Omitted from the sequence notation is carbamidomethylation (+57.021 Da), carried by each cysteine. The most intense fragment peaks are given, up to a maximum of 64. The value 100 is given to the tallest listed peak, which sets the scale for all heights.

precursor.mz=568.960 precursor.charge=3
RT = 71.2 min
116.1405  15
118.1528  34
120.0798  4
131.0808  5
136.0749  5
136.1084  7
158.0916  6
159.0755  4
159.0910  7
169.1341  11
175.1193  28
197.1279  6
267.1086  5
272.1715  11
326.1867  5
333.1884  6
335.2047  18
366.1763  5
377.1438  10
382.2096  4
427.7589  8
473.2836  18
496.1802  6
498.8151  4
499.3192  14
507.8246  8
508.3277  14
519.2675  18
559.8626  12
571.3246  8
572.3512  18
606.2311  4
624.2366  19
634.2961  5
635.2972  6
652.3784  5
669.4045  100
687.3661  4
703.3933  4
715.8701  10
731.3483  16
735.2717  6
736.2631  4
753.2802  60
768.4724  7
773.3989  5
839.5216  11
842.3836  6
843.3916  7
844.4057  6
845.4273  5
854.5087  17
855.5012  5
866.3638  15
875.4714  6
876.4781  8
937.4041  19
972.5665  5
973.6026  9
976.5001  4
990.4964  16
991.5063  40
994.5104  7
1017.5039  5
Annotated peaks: nothing assigned
Match: unknown
Measured neutral mass: 1703.858 Da

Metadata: Species sampled: Mus musculus. Conditions of this sample: strain: C57BL/6; material: primary cortical neurons (embryonic, 7 days in vitro); medium: neurobasal medium with B27; extract: N-terminal peptide enrichment (TAILS); fraction: fraction 1. Proteolysis was carried out with trypsin. The mass spectrometer used was LTQ Orbitrap, with HCD as the fragmentation method.